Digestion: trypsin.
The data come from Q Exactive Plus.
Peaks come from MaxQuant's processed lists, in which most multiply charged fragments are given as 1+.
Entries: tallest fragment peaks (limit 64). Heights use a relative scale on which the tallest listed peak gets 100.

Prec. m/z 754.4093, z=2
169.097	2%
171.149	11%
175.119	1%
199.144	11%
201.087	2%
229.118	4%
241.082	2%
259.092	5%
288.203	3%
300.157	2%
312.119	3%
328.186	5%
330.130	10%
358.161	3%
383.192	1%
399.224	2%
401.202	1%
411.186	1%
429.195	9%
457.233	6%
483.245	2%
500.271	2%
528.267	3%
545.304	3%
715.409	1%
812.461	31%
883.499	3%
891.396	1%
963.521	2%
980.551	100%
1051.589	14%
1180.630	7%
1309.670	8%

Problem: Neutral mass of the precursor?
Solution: Neutral mass = 2 × (m/z − 1.00728) = 1506.804 Da.

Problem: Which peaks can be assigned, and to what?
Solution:
y1 +R: 175.119
y2 +L: 288.203
y5 +GAE: 545.304
y7 +GL: 715.409
y8 +P: 812.461
y9 +A: 883.499
y10 +P: 980.551
y11 +A: 1051.589
y12 +E: 1180.630
y13 +E: 1309.670
b2 +VV: 199.144
b3 +E: 328.186
b4 +E: 457.233
b5 +A: 528.267
b10: 963.521
a2: 171.149
a5: 500.271
AP internal: 169.097
EA internal: 201.087
VE internal: 229.118
EE-18 internal: 241.082
EE internal: 259.092
EEA-18 internal: 312.119
EEA internal: 330.130
VEE internal: 358.161
VEEA internal: 429.195

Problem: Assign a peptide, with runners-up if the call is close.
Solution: VVEEAPAPGLGAELR 0.99

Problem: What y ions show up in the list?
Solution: y1, y2, y5, y7, y8, y9, y10, y11, y12 and y13.

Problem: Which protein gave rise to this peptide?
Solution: Biotin carboxylase (F7R07_16550, A0A643I4R2), residues 244 to 258 (not unique: other genes encoding it, 7).

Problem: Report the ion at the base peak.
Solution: Peak m/z 980.551 -> y10: the last 10 residues (PAPGLGAELR), charge 1+.